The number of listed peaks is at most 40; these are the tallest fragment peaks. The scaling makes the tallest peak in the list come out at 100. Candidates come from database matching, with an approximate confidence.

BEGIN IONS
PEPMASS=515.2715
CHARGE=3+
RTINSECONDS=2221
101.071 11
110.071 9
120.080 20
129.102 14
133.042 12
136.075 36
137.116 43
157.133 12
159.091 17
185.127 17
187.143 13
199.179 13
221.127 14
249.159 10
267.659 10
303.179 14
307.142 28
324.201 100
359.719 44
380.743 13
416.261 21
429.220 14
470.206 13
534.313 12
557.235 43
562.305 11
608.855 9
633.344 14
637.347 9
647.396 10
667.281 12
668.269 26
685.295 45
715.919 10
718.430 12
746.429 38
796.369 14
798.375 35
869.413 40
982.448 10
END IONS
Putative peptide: RKNYLALQSYC(+57.02)K
Estimated confidence: near certain
Modifications: carbamidomethylation on C11
Chemical formula: C68H110N20O19S
Share of listed intensity explained: 46%
Bonds covered: 7 of 11
Protein's organism: Homo sapiens
Measured neutral mass: 1542.793 Da
Residues the ladder does not order: R1-Y4, C11-K12
Labelled peaks:
ion	m/z
y5	685.295
y4	557.235
y7	869.413
b6	746.429
imm(Y)	136.075
y6	798.375
y2	307.142
y5-NH3	668.269
y1-H2O	129.102
y3	470.206
y5-H2O	667.281
imm(C(cam))	133.042
a6	718.430
a4	534.313
imm(Q)	101.071
b4	562.305

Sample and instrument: The sample was taken from Homo sapiens. Peptides were produced with trypsin as the protease. Spectra were acquired by HCD fragmentation.